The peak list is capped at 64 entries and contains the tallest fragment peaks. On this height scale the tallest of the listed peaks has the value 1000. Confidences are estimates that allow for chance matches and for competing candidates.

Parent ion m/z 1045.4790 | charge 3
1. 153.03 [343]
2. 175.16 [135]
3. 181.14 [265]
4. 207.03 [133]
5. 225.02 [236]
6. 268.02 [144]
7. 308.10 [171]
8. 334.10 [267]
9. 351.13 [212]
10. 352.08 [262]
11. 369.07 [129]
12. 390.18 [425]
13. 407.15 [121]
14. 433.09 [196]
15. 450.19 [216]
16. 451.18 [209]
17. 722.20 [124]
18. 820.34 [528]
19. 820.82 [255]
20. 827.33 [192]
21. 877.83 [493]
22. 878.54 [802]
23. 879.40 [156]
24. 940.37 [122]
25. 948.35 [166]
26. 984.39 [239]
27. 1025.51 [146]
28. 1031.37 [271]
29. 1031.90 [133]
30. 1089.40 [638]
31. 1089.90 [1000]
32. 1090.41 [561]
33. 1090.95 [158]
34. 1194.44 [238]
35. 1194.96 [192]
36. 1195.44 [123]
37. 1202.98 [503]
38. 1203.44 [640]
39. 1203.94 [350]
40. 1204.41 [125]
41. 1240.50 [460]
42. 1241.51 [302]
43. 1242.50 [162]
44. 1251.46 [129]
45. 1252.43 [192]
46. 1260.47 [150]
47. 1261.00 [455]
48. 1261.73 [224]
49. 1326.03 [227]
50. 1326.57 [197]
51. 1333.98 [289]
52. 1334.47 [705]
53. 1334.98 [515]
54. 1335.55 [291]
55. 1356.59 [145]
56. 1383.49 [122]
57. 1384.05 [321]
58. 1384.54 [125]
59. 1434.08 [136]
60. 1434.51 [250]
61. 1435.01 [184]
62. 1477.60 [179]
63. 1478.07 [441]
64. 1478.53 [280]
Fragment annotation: y1 +R 175.16 | y3 +NT 390.18 | y6 +C[Carbamidomethyl]GD 722.20 | y8 +LL 948.35 | y10 +YE 1240.50 | y13²⁺ +RKD 820.34 | y14²⁺ +D 877.83 | y16²⁺ +PD 984.39 | y18²⁺ +PN 1089.90 | y20²⁺ +NL 1203.44 | y21²⁺ +D 1261.00 | y22²⁺ +F 1334.47 | y23²⁺ +V 1384.05 | y24²⁺ +T 1434.51 | y25²⁺ +S 1478.07 | b1 +[Carbamyl]-H 181.14 | b2 +S 268.02 | b3 +T 369.07 | b5²⁺ +VF 308.10 | y17-H2O²⁺ 1031.90 | b3-H2O 351.13 | b4-H2O 450.19 | b7-NH3 827.33 | b8-NH3 940.37 | a1 153.03 | y10+i 1241.51
Candidate peptides:
1) [Carbamyl]-HSTVFDNLPNPDDRKDYELLC[Carbamidomethyl]GDNTR - fair, 80%
Neutral mass: 3133.415 Da

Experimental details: The digesting enzyme was trypsin. Fragmentation | HCD. MS2 resolution: low (0.5 m/z tolerance).